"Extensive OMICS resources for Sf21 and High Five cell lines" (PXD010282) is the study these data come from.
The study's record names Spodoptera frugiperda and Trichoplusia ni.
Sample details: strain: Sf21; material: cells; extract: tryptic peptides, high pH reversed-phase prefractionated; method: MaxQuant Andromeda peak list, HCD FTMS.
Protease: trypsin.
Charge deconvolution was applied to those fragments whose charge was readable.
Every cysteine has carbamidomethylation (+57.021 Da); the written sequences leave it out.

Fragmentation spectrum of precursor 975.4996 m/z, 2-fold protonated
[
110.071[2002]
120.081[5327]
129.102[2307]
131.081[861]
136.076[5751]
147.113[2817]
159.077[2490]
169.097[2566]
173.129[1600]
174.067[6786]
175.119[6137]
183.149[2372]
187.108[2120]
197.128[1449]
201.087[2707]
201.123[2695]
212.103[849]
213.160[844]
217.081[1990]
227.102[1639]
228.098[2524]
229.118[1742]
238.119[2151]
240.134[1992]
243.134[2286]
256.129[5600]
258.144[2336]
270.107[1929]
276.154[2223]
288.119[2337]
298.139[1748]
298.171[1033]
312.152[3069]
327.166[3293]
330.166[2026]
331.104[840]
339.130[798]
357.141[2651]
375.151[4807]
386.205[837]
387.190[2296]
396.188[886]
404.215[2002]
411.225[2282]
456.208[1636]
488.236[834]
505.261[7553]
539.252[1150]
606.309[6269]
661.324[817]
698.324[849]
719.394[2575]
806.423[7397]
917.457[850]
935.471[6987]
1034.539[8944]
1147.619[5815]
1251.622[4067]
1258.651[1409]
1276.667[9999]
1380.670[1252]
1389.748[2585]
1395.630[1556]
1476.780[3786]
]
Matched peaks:
| m/z | ion |
|---|---|
| 147.113 | y1 |
| 276.154 | y2 |
| 404.215 | y3 |
| 505.261 | y4 |
| 606.309 | y5 |
| 719.394 | y6 |
| 806.423 | y7 |
| 935.471 | y8 |
| 1034.539 | y9 |
| 1147.619 | y10 |
| 1276.667 | y11 |
| 1389.748 | y12 |
| 1476.780 | y13 |
| 187.108 | b2 |
| 129.102 | y1-H2O |
| 258.144 | y2-H2O |
| 386.205 | y3-H2O |
| 387.190 | y3-NH3 |
| 488.236 | y4-NH3 |
| 917.457 | y8-H2O |
| 1258.651 | y11-H2O |
| 169.097 | b2-H2O |
| 256.129 | b3-H2O |
| 327.166 | b4-H2O |
| 456.208 | b5-H2O |
| 131.081 | int. SA-CO |
| 159.077 | int. SA |
| 173.129 | int. SI-CO |
| 201.087 | int. AE |
| 201.123 | int. SI |
| 213.160 | int. IV |
| 217.081 | int. ES |
| 229.118 | int. VE |
| 243.134 | int. IE |
| 270.107 | int. SAE-H2O |
| 288.119 | int. SAE |
| 330.166 | int. ESI |
| 375.151 | int. SSAE |
Leading candidate: VSSAESIEIVESLTTQEK
Chance of being right: 99%
Chemical formula: C82H140N20O34
Monoisotopic mass: 1948.9841 Da
Precursor mass error: +0.3 ppm
Intensity explained: 67%
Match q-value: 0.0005
Stretches of unproven order: V1-S2, S3-E5